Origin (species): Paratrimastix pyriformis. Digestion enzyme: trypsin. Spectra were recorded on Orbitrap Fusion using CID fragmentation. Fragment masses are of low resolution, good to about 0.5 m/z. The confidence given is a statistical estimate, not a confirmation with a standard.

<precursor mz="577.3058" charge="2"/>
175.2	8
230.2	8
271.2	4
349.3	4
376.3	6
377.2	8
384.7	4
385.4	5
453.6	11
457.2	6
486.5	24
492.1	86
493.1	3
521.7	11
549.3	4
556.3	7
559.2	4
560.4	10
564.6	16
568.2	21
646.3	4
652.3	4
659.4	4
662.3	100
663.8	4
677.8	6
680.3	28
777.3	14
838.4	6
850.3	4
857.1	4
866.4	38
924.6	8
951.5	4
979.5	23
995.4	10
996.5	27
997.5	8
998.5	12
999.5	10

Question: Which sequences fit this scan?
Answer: {"(tmt)-FDGMWLR": "99%"}

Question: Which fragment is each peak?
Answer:
175.2,y1
662.3,y5
777.3,y6
377.2,b1
492.1,b2
549.3,b3
680.3,b4
866.4,b5
979.5,b6
271.2,y2-NH3
457.2,y3-NH3
349.3,a1
652.3,a4
838.4,a5
951.5,a6
568.2,precursor-H2O²⁺
493.1,b2 iso1

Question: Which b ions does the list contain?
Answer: b1, b2, b3, b4, b5 and b6.

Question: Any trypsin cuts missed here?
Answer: Missed cleavages: none.

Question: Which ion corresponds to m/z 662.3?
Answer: m/z 662.3, ion y5, the last 5 residues (GMWLR), charge 1+.